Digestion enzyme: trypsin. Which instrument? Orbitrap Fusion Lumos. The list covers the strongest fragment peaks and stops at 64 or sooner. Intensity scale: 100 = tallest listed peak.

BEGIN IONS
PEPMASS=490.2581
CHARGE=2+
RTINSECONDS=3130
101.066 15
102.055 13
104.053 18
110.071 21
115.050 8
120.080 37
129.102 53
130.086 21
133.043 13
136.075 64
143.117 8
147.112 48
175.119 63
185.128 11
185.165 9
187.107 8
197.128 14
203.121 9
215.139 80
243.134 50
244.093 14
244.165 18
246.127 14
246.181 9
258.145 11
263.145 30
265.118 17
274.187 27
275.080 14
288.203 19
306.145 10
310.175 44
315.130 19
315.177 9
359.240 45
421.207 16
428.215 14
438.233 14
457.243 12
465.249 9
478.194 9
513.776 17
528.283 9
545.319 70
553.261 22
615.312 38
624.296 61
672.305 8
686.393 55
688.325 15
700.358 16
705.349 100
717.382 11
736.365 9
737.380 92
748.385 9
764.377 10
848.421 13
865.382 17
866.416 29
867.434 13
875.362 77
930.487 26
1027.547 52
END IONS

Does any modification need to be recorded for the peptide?
Nope.

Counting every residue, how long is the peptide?
Its length is 8 residues.

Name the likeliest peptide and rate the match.
#1 LEIADQYK (near certain)

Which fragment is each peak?
102.055 [imm. E] | 129.102 [y1-18] | 130.086 [y1-17] | 136.075 [imm. Y] | 147.112 [y1] | 215.139 [a2] | 243.134 [b2] | 310.175 [y2] | 315.130 [int ADQ] | 421.207 [y3-17] | 428.215 [int IADQ] | 438.233 [y3] | 478.194 [int ADQY] | 553.261 [y4] | 624.296 [y5] | 737.380 [y6] | 866.416 [y7]
Apparently also in the isolation window: NC(+57.02)C(+57.02)WAIR (2+, m/z 490.22): 175.119 [y1] | 275.080 [b2] | 288.203 [y2] | 359.240 [y3] | 545.319 [y4] | 705.349 [y5] | 865.382 [y6]